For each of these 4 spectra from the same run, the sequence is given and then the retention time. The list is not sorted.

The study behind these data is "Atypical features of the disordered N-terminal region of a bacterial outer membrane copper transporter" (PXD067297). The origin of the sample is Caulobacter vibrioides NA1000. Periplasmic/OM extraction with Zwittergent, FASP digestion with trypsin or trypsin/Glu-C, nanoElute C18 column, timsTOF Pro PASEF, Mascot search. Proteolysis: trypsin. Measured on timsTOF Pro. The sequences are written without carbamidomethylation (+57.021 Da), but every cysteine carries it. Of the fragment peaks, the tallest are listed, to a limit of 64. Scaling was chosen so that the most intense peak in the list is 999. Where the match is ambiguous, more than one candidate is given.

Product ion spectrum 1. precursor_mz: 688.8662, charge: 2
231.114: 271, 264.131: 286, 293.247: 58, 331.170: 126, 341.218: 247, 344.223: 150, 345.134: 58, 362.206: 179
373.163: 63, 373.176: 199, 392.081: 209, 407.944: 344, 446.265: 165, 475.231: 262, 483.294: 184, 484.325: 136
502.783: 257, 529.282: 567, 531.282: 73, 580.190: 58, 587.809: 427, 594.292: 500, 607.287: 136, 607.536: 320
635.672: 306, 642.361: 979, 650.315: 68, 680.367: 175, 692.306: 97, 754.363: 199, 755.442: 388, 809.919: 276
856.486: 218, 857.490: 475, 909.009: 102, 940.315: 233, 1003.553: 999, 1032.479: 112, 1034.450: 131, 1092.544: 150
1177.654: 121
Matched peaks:
  362.206 int. FTI
  373.176 y4
  484.325 int. TILR
  502.783 b8++
  529.282 y5
  642.361 y6
  755.442 y7
  856.486 y8
  1003.553 y9
Rank 1: ELMFTILRPGEA
Match probability: 99%
RT (min): 49.1

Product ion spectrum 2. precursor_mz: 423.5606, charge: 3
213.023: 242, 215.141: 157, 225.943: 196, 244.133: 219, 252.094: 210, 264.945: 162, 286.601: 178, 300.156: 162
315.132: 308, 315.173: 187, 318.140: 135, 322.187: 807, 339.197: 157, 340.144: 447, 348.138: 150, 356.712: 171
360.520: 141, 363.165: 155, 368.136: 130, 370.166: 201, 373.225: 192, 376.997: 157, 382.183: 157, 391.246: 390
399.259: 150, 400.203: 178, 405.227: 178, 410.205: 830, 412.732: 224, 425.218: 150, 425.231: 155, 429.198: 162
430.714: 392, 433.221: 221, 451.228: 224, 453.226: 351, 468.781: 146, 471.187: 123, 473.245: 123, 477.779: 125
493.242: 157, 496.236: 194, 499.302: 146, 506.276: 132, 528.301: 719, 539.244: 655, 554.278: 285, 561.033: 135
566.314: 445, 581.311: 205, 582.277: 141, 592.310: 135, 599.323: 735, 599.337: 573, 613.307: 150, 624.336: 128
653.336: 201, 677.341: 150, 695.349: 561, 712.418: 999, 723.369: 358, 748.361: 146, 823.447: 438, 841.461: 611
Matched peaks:
  300.156 int. DAL
  315.132 b3
  322.187 int. LAH
  340.144 int. AHM
  356.712 y6++
  391.246 y3
  410.205 b4-H2O
  429.198 int. DALE
  430.714 b8-H2O++
  468.781 y8-H2O++
  477.779 y8++
  496.236 b9-H2O++
  528.301 y4
  539.244 b5-H2O
  599.337 y5
  712.418 y6
  723.369 b7-H2O
  823.447 y7-H2O
  841.461 y7
Rank 1: QDALELAHMLK
Match probability: 99%
RT (min): 37.8

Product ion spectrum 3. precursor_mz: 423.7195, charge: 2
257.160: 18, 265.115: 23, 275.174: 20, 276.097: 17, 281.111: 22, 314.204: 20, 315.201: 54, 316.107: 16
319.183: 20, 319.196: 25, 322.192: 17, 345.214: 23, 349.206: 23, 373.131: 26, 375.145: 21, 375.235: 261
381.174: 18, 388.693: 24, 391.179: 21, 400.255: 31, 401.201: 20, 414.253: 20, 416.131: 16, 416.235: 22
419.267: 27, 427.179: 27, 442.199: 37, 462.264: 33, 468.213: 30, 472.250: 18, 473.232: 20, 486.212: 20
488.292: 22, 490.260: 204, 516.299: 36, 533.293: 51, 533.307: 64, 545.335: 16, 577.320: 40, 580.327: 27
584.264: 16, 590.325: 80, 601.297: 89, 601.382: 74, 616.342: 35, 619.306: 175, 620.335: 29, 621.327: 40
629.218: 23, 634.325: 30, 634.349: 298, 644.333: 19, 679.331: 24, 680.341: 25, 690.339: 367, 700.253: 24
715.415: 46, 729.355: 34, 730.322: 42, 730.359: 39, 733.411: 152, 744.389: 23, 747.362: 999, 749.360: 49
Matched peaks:
  373.131 int. GAED
  375.235 y3
  472.250 y4-H2O
  473.232 y4-NH3
  490.260 y4
  601.297 y5-H2O
  619.306 y5
  690.339 y6
  729.355 y7-H2O
  747.362 y7
Rank 1: VGAEDLSR
Match probability: 99%
RT (min): 14.8

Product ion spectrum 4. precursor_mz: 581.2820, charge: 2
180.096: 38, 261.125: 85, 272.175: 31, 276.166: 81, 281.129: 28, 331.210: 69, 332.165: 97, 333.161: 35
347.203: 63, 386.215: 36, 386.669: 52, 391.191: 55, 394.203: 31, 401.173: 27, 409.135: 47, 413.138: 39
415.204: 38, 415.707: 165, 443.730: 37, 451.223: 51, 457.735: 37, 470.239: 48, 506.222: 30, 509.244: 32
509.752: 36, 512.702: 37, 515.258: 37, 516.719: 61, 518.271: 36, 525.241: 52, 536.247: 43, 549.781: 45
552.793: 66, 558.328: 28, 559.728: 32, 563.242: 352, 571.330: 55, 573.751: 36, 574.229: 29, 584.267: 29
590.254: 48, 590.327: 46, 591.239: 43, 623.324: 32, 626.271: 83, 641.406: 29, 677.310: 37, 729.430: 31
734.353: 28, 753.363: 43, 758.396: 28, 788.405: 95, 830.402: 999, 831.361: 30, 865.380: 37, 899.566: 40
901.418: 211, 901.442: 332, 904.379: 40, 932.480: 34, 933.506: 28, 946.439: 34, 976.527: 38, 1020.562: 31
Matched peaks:
  261.125 b2
  276.166 y2
  332.165 b3
  391.191 y3
  415.707 y8++
  451.223 y9++
  506.222 y4
  563.242 y5
  753.363 b8-H2O
  830.402 y8
  901.442 y9
Rank 1: LM(ox)APGIGDDTR
Match probability: 99%
RT (min): 24.1